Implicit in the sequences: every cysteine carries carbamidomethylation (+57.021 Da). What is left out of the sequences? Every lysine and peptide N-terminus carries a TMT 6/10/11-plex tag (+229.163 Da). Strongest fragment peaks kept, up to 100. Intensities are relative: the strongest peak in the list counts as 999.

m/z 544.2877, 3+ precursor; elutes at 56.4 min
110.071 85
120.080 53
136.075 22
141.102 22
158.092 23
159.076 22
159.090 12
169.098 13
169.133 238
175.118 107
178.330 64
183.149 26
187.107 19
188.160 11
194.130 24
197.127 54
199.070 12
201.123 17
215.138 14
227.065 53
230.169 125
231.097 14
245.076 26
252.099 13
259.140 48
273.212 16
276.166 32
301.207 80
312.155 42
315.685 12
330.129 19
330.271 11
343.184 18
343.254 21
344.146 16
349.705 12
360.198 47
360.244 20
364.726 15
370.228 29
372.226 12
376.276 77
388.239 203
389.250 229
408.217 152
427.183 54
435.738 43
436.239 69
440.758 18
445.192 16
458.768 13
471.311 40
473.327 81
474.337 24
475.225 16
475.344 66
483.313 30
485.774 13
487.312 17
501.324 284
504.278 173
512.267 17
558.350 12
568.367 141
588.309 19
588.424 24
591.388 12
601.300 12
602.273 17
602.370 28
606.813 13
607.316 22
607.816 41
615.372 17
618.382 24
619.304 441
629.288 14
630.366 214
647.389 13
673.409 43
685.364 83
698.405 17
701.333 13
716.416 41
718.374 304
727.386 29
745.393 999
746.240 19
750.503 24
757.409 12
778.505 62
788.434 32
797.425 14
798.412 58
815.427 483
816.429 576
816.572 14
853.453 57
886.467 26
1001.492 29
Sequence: ASLEDAPVDDLTR [0.99]
Mods: only the fixed ones
Intensity explained: 77%
Backbone bonds with an ion: 12 of 12
Protein: Zinc finger CCCH-type antiviral protein 1 (ZC3HAV1, Q7Z2W4)
Measured neutral mass: 1629.841 Da
Order not shown by the fragments: none
Peak annotations:
- y1+, 175.118
- y2+, 276.166
- y3+, 389.250
- y4+, 504.278
- y5+, 619.304
- y6+, 718.374
- y7+, 815.427
- y7++, 408.217
- y8+, 886.467
- y9+, 1001.492
- b1+, 301.207
- b2+, 388.239
- b3+, 501.324
- b4+, 630.366
- b5+, 745.393
- b6+, 816.429
- y1-NH3+, 158.092
- y2-NH3+, 259.140
- y3-NH3+, 372.226
- y5-H2O+, 601.300
- y5-NH3+, 602.273
- b2-H2O+, 370.228
- b3-H2O+, 483.313
- b5-H2O+, 727.386
- b6-H2O+, 798.412
- a1+, 273.212
- a2+, 360.244
- a3+, 473.327
- a4+, 602.370
- a6+, 788.434
- AP-CO internal, 141.102
- AP internal, 169.098
- PV-CO internal, 169.133
- PV internal, 197.127
- SL internal, 201.123
- LT internal, 215.138
- ED-H2O internal, 227.065
- ED internal, 245.076
- PVD internal, 312.155
- VDD internal, 330.129
- DDL internal, 344.146
- PVDD internal, 427.183
- SLED internal, 445.192
- whole tag, 230.169

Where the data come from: The sample was sourced from Homo sapiens. Recorded for this sample: material: cultured cells. The digest was prepared with trypsin. The fragmentation method was HCD, and the measurements were made on Orbitrap Fusion Lumos.